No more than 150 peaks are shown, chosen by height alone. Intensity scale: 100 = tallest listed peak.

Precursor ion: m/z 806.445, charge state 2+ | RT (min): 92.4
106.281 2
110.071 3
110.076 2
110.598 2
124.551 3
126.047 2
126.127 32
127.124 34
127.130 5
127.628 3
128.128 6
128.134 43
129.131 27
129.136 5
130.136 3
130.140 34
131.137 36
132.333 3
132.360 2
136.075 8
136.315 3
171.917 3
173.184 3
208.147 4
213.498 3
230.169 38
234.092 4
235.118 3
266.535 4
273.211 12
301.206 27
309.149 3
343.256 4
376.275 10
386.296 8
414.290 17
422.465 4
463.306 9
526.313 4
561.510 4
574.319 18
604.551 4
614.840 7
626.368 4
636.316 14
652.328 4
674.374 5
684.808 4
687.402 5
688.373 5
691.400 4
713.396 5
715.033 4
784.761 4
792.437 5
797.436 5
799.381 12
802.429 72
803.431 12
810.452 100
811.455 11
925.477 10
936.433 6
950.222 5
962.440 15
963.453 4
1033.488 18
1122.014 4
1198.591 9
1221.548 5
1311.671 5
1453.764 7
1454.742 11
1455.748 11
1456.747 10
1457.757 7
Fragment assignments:
376.275: y1 +K[TMT6plex]
463.306: y2 +S
626.368: y3 +Y
713.396: y4 +S
810.452: y5 +P
925.477: y6 +D
1198.591: y8 +C[Carbamidomethyl]I
1311.671: y9 +I
301.206: b1 +[TMT6plex]-A
414.290: b2 +I
574.319: b3 +C[Carbamidomethyl]
687.402: b4 +I
802.429: b5 +D
792.437: y5-H2O
273.211: a1
386.296: a2
797.436: parent-H2O++
136.075: imm. Y
230.169: intact tag
126.127: tag reporter
127.124: tag reporter
127.130: tag reporter
128.128: tag reporter
128.134: tag reporter
129.131: tag reporter
129.136: tag reporter
130.136: tag reporter
130.140: tag reporter
131.137: tag reporter
803.431: b5 isotope
811.455: y5 isotope
Suggested sequence: [TMT6plex]-AIC[Carbamidomethyl]IDPSYSK[TMT6plex]
Assignment confidence: firm
Next best: none
Theoretical neutral mass: 1610.8744 Da
Explained intensity: 72%
Protein's organism: Felis catus
Order not shown by the fragments: none

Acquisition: The sample was taken from Felis catus. Experimental condition: material: kidney cortex. Proteolysis: trypsin. The measurements were made on Orbitrap Fusion Lumos.